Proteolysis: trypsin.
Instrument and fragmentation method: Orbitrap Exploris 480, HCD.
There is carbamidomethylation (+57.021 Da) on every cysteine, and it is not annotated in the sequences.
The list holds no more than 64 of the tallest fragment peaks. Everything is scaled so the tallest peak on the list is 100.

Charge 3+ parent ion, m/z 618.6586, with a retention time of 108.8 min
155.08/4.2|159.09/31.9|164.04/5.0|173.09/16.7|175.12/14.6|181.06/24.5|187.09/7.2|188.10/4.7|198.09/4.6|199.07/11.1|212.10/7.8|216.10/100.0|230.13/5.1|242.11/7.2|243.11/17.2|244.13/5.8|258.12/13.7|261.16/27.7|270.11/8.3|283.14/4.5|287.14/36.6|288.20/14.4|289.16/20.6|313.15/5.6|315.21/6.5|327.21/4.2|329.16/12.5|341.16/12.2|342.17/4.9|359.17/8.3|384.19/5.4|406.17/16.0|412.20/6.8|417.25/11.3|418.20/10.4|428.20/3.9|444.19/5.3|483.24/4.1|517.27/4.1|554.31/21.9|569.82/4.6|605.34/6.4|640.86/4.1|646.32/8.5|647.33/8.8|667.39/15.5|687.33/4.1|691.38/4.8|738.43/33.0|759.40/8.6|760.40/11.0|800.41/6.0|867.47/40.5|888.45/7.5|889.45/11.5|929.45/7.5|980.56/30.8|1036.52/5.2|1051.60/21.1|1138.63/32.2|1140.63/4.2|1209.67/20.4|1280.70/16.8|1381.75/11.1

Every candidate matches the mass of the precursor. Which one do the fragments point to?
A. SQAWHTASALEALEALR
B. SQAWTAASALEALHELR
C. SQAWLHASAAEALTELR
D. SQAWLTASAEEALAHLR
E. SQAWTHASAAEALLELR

Result: B, SQAWTAASALEALHELR.

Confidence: 99%
Labelled peaks: y1 175.12; y2 288.20; y3 417.25; y4 554.31; y5 667.39; y6 738.43; y7 867.47; y8 980.56; y9 1051.60; y10 1138.63; y10 2+ 569.82; y11 1209.67; y11 2+ 605.34; y12 1280.70; y12 2+ 640.86; y13 1381.75; y13 2+ 691.38; b2 216.10; b3 287.14; b2-H2O 198.09; b2-NH3 199.07; b3-NH3 270.11; a2 188.10; TA-H2O internal 155.08; TA internal 173.09; AW-CO internal 230.13; TAA internal 244.13; AW internal 258.12; AWT-H2O internal 341.16; AWT internal 359.17; imm. W 159.09